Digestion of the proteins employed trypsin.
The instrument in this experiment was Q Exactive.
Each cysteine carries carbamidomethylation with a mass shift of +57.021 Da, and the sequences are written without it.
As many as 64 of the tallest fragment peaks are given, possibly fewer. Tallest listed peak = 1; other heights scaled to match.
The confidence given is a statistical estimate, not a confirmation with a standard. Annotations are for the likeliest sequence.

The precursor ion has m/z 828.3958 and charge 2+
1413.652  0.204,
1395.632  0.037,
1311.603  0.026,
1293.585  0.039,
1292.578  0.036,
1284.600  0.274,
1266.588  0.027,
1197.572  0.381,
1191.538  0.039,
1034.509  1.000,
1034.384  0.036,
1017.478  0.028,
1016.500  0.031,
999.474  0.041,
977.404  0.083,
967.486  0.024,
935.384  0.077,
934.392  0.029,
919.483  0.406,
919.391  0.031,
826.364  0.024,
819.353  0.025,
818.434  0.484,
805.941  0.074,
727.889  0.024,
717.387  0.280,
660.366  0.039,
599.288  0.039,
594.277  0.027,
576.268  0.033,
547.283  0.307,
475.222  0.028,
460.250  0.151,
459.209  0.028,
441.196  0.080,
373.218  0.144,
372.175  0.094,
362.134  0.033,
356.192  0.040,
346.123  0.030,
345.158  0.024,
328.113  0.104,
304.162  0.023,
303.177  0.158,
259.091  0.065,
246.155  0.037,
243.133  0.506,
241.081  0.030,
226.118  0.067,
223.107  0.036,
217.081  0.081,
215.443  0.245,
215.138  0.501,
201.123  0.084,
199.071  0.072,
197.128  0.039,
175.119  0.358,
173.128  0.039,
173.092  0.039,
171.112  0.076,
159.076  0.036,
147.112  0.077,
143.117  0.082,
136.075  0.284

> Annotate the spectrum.
175.119: y1 +R
373.218: y3 +PT
460.250: y4 +S
547.283: y5 +S
660.366: y6 +L
717.387: y7 +G
818.434: y8 +T
919.483: y9 +T
1034.509: y10 +D
1197.572: y11 +Y
599.288: y11^2
1284.600: y12 +S
1413.652: y13 +E
243.133: b2 +LE
372.175: b3 +E
459.209: b4 +S
356.192: y3-NH3
1016.500: y10-H2O
1017.478: y10-NH3
1266.588: y12-H2O
1395.632: y13-H2O
441.196: b4-H2O
215.138: a2
143.117: int GL-CO
159.076: int TG
171.112: int GL
173.128: int LS-CO
199.071: int ES-H2O
201.123: int LS
217.081: int ES
241.081: int EE-H2O
259.091: int EE
328.113: int EES-H2O
346.123: int EES
136.075: Y immonium

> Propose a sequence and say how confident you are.
LEESYDTTGLSSPTR (0.99)

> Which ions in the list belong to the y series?
y1, y3, y4, y5, y6, y7, y8, y9, y10, y11, y12 and y13.

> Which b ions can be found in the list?
b2, b3 and b4.

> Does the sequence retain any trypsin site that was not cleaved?
None present.